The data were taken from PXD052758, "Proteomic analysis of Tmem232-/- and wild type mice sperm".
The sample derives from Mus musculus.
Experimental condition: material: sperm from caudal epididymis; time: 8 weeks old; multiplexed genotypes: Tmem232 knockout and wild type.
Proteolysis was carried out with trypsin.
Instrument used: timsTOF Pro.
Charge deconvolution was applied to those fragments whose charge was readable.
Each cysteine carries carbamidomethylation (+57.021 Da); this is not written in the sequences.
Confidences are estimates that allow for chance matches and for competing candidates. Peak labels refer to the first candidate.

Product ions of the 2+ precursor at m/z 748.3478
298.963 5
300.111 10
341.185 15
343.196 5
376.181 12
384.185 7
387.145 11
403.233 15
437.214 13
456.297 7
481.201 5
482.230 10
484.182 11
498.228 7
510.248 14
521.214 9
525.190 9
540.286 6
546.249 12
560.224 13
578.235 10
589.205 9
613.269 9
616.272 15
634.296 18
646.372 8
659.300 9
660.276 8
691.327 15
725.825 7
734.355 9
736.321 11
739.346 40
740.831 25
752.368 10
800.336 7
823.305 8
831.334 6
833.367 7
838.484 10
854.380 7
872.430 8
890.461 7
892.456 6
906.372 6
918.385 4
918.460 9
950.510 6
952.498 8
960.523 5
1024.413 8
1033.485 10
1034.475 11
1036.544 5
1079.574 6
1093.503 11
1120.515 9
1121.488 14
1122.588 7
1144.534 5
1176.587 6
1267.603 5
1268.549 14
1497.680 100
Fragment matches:
- y3, 376.181
- y5, 578.235
- y6, 691.327
- y7, 854.380
- y10 2+, 634.296
- b7, 918.460
- b8, 1033.485
- b9, 1120.515
- y5-H2O, 560.224
- a7, 890.461
- prec-H2O 2+, 739.346
Interpretation: IDCRPYLDSNDK
How sure: secure
Modifications: only the fixed ones | Protein: Serine protease inhibitor Kazal-type 10 (Spink10, Q8CAC8) | Taxon: Mus musculus | Residues whose order the peaks leave open: I1-D2, C3-P5, N10-K12